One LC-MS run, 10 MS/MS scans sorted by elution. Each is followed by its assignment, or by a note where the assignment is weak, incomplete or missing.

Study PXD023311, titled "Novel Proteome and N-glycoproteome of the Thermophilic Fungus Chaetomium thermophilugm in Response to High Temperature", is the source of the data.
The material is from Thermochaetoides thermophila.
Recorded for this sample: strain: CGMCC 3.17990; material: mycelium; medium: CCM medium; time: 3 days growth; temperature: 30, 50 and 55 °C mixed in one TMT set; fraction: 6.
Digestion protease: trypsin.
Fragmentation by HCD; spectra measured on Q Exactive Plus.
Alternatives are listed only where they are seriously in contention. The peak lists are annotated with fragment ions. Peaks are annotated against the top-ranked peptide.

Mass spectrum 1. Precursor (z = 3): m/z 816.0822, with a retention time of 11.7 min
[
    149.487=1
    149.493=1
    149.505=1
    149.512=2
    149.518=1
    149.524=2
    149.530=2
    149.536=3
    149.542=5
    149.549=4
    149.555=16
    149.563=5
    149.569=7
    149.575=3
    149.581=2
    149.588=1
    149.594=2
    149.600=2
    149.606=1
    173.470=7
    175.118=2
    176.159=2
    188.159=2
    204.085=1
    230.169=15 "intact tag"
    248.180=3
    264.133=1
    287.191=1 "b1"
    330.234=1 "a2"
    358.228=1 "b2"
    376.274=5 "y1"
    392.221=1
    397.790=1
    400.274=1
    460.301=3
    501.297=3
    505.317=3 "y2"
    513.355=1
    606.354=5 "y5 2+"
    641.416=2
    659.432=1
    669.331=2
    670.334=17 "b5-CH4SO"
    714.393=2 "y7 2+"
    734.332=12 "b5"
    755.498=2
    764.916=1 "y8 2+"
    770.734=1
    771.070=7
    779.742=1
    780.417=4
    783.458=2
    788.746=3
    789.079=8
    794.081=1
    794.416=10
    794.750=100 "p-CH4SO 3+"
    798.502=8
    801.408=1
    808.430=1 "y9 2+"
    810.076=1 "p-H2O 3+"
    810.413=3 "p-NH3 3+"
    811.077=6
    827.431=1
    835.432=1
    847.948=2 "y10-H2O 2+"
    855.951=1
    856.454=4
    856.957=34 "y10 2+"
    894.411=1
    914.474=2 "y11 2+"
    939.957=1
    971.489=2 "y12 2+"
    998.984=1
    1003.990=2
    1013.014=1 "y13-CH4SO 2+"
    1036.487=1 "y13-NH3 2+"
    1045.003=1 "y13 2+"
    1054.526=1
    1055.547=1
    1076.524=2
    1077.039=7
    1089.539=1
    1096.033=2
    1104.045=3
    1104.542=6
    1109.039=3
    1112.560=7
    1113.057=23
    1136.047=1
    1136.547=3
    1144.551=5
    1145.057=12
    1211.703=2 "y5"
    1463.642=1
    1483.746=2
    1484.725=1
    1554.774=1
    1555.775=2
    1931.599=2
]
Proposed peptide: [TMT6plex]-GAM[Oxidation]NDPSTSEYE[Carbamidomethyl]K[TMT6plex]EK[TMT6plex] (50%) or [TMT6plex]-GAM[Oxidation]NDPSTSEYEK[TMT6plex]E[Carbamidomethyl]K[TMT6plex] (25%) or another sequence or form (25%)

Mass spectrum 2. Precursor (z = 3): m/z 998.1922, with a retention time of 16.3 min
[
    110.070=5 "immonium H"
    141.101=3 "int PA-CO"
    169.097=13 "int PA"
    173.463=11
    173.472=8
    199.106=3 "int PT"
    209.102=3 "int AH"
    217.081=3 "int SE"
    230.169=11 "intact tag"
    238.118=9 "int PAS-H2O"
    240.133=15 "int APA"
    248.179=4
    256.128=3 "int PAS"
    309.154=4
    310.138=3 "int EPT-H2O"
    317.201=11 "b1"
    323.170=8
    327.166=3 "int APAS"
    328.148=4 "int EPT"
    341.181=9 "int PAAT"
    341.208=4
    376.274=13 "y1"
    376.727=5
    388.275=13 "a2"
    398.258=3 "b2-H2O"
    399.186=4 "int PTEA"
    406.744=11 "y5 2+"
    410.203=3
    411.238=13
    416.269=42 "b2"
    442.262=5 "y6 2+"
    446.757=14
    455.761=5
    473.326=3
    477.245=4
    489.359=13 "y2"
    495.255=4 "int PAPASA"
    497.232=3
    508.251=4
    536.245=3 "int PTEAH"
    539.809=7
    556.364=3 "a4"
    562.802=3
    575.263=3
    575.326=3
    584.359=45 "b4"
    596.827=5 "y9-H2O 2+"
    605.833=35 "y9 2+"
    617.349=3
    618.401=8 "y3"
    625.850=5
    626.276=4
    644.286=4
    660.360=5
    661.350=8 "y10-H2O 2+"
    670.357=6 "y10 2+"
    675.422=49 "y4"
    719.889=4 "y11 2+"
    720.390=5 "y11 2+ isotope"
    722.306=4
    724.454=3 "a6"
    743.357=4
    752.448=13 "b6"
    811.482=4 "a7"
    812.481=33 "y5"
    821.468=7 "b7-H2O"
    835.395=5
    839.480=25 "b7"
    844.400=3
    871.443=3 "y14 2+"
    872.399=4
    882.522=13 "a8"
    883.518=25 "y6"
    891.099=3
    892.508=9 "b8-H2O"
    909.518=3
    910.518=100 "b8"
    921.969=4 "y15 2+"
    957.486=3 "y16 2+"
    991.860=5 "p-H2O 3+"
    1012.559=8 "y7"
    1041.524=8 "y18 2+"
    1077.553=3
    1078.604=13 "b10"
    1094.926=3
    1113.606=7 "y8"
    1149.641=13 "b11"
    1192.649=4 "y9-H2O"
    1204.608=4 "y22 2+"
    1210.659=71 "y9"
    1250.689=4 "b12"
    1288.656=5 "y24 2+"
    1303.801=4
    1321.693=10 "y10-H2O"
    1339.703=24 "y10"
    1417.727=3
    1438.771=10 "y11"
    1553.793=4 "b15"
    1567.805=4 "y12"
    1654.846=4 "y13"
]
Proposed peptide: [TMT6plex]-SVPAPASAPAATSSEVEPTEAHGELK[TMT6plex] selected as M+1 (99%)

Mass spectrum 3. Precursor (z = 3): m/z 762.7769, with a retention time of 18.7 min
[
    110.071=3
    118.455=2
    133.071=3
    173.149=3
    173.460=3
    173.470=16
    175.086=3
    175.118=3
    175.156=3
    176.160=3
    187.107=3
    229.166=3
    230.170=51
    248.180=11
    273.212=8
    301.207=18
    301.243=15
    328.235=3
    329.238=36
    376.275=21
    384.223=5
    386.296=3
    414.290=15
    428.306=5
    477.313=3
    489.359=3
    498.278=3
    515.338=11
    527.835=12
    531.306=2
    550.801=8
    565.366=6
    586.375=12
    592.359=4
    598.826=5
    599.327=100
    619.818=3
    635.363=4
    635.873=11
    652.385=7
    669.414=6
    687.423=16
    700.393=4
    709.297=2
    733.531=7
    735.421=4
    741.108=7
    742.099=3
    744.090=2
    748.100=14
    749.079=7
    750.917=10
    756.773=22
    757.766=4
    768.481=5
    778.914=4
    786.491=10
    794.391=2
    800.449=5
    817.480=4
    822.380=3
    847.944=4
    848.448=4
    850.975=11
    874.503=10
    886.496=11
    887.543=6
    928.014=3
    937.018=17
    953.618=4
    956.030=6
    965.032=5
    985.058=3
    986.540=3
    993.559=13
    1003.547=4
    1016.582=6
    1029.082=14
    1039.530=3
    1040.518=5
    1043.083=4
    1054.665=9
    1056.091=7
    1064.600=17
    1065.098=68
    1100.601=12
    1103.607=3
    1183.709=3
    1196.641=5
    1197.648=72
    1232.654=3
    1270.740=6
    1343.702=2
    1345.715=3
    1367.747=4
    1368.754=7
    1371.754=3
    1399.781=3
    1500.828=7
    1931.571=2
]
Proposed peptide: not identified

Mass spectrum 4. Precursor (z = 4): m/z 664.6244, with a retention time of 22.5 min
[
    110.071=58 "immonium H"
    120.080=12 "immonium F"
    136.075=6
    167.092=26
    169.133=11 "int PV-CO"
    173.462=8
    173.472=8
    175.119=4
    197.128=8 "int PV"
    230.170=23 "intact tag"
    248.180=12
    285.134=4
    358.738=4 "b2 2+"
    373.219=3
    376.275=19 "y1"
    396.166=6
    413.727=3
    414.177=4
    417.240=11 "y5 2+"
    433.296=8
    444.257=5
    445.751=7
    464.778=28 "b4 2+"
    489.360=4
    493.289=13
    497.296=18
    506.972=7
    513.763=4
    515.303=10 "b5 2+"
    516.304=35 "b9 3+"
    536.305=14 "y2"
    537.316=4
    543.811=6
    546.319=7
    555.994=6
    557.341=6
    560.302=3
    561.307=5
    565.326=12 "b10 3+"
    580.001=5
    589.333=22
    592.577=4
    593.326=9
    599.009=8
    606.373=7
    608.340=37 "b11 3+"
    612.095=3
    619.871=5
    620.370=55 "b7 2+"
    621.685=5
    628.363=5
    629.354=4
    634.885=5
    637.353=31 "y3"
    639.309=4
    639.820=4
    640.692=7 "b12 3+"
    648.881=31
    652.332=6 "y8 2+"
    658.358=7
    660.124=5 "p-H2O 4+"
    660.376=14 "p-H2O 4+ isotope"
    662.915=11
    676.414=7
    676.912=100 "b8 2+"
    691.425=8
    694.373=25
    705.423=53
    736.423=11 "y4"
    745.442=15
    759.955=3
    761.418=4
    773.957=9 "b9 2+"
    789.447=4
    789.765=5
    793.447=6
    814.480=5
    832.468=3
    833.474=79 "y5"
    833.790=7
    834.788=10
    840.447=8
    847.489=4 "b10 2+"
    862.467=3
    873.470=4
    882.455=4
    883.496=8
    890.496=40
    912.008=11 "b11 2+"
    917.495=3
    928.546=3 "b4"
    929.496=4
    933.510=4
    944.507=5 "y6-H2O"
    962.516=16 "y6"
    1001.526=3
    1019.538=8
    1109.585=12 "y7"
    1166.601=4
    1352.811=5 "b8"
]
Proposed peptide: [TMT6plex]-EK[TMT6plex]PDTPLLH[Carbamidomethyl]FEPVTC[Carbamidomethyl]K[TMT6plex] (65%) or another sequence or form (35%)

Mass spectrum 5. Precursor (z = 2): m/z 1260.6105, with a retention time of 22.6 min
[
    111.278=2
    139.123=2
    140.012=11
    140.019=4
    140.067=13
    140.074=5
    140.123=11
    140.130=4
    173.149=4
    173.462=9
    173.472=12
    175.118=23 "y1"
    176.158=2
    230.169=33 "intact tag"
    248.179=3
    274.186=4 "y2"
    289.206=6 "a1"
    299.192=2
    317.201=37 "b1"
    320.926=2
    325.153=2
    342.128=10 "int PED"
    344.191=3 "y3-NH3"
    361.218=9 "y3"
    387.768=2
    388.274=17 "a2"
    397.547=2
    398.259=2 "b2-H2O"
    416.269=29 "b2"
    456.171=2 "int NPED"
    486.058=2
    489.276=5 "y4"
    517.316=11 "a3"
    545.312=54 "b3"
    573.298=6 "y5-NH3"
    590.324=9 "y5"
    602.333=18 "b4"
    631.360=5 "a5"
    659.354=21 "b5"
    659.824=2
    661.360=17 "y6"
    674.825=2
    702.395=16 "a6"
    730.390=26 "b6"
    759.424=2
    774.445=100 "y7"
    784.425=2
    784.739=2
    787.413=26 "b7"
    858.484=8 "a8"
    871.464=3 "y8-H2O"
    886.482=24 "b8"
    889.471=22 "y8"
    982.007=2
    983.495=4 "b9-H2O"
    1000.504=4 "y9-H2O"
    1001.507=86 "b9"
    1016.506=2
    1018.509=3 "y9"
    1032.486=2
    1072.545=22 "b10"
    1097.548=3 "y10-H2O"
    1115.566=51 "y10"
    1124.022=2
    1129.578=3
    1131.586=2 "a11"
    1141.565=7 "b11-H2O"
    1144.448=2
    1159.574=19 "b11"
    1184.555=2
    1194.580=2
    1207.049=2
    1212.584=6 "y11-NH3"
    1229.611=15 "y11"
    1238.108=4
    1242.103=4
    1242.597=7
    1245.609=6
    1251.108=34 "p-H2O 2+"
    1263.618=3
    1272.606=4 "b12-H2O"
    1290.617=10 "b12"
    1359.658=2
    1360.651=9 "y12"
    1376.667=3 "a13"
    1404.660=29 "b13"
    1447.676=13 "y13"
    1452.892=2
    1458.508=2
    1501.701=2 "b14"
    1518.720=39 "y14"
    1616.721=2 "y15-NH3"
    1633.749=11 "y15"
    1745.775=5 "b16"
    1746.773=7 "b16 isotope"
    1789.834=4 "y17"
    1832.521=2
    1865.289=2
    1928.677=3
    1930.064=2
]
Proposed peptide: [TMT6plex]-SVEGGAGVDASMNPEDLATQSVR selected as M+1 (99%)

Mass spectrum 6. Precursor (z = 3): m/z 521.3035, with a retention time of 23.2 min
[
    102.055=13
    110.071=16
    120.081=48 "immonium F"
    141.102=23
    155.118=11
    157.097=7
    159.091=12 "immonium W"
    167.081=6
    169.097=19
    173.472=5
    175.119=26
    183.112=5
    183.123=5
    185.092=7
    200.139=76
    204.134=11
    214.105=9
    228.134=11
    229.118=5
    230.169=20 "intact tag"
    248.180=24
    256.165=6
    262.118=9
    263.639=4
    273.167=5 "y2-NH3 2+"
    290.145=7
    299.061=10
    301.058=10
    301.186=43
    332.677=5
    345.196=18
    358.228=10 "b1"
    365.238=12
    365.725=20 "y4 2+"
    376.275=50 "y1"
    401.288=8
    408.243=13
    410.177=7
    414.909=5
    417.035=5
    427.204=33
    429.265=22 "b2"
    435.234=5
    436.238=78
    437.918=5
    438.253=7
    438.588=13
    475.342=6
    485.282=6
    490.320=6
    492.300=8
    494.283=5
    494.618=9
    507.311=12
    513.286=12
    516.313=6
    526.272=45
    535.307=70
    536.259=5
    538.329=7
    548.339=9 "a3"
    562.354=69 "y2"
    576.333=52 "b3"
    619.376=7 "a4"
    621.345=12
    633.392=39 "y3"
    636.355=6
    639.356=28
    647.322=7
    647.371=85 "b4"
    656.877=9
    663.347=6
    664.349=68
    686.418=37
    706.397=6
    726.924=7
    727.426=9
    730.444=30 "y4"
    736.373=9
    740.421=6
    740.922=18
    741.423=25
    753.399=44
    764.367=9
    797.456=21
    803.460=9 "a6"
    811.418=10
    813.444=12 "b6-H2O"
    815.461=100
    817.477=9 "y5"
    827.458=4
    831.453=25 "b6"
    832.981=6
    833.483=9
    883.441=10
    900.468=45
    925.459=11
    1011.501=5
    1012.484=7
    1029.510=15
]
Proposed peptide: [TMT6plex]-QAFAPSPAWK[TMT6plex] selected as M+1 (99%)

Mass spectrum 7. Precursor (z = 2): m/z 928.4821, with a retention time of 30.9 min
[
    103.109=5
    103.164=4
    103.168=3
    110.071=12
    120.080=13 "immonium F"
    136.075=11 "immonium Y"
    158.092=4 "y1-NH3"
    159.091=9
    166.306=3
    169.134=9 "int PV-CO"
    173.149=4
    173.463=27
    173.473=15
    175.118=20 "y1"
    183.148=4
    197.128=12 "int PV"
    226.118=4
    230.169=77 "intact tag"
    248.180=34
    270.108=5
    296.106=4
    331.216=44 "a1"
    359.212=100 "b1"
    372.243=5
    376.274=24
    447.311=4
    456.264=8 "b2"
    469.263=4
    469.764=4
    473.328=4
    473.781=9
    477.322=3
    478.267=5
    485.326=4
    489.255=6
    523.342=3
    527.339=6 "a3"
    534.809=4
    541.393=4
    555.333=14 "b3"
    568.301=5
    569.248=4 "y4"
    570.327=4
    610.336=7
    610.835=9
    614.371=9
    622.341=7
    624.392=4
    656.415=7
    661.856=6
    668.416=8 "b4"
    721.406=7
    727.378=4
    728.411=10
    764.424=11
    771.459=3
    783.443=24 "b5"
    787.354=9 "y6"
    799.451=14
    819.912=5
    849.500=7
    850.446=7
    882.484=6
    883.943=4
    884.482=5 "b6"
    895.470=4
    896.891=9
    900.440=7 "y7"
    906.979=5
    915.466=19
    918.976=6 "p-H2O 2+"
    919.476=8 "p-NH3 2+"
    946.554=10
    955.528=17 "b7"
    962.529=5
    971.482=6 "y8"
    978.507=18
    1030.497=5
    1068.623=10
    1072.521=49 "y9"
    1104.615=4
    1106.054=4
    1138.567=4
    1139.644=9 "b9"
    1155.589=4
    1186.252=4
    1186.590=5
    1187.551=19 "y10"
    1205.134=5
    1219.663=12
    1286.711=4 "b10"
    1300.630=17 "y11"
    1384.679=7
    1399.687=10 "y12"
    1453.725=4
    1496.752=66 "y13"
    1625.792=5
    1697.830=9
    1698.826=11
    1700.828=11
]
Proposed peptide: [TMT6plex]-EPVIDTALAFC[Carbamidomethyl]YAR selected as M+1 (99%)

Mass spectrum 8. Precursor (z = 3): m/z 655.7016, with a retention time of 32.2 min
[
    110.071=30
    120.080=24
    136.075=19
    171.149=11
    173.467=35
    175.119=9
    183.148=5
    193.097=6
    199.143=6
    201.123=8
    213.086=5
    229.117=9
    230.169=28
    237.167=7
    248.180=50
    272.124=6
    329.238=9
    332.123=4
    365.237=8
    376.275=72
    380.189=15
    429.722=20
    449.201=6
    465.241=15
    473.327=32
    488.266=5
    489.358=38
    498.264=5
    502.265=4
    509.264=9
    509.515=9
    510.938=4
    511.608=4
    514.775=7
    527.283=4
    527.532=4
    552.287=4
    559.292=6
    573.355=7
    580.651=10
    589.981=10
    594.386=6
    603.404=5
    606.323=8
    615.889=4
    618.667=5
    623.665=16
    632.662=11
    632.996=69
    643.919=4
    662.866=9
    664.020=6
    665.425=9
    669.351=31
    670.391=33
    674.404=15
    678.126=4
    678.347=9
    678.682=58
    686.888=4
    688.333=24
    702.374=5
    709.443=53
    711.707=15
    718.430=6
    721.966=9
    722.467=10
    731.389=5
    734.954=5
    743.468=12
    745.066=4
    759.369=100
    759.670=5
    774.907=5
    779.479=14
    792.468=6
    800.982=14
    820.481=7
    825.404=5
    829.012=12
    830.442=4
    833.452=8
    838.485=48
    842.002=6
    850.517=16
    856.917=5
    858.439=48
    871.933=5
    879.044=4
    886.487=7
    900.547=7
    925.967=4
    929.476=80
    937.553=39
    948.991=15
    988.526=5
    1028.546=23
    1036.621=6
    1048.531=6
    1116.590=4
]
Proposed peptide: unknown

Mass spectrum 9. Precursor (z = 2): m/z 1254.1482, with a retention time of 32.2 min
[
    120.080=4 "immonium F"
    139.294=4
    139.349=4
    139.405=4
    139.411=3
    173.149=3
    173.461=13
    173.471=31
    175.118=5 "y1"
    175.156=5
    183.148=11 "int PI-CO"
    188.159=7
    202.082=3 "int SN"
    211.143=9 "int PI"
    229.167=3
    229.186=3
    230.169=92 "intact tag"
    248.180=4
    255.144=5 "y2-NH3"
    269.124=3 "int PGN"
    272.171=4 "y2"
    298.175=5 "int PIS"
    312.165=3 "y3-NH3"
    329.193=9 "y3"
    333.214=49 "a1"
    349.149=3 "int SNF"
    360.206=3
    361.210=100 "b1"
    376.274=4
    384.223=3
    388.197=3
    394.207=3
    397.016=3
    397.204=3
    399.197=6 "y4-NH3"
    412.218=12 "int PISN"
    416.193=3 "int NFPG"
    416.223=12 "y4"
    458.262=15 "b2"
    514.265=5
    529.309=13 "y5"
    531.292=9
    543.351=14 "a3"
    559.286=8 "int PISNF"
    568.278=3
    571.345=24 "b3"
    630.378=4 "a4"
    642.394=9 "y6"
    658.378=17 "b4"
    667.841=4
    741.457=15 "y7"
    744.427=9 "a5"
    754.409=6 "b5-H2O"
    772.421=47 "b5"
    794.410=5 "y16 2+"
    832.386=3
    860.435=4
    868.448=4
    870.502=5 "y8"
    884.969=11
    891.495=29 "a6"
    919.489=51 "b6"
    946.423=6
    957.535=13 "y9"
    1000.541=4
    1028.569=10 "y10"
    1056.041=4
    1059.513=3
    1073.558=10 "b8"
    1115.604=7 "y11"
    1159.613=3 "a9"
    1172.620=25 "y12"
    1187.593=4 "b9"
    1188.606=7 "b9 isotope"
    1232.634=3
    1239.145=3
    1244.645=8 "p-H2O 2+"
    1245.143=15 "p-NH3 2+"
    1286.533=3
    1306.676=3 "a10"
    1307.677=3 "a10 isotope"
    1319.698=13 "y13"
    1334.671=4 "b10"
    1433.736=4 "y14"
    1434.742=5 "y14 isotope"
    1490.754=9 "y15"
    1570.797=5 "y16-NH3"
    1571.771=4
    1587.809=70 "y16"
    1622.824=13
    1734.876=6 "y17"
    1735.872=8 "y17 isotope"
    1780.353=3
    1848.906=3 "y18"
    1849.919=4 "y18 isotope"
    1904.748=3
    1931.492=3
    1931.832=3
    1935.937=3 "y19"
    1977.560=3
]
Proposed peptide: [TMT6plex]-MPISNFPGNFGSASEVIISGPR selected as M+1 (99%)

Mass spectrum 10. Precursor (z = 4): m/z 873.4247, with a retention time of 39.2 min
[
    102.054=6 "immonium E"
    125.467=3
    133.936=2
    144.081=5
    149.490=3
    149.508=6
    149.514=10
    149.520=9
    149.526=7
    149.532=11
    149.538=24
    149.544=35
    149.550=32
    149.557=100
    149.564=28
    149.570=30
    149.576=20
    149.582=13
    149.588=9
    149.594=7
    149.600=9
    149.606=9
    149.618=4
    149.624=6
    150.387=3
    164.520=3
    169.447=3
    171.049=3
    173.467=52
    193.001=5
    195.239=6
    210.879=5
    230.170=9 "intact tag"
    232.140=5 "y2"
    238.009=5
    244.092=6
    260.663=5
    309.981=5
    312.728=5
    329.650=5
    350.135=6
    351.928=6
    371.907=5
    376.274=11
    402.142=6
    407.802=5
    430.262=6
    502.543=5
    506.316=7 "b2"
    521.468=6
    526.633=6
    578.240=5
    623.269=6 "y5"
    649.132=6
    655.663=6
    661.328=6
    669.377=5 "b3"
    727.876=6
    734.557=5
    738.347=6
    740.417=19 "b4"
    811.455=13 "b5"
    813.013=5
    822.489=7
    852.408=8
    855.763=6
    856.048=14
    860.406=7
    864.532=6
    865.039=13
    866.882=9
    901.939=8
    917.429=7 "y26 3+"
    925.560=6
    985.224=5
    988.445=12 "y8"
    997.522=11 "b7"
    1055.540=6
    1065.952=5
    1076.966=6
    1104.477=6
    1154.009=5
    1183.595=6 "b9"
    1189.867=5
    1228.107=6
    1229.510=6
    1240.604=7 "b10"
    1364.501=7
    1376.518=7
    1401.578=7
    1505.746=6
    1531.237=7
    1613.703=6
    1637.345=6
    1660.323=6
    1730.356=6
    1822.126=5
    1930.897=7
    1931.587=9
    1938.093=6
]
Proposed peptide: [TMT6plex]-YLYAAEGGEGVDAYVIDTGTNIEHVDFEGR selected as M+1 (40%) or [TMT6plex]-YLYAAEGGEGVDAYVIDTGTN[Deamidated]IEHVDFEGR (35%) or another sequence or form (25%)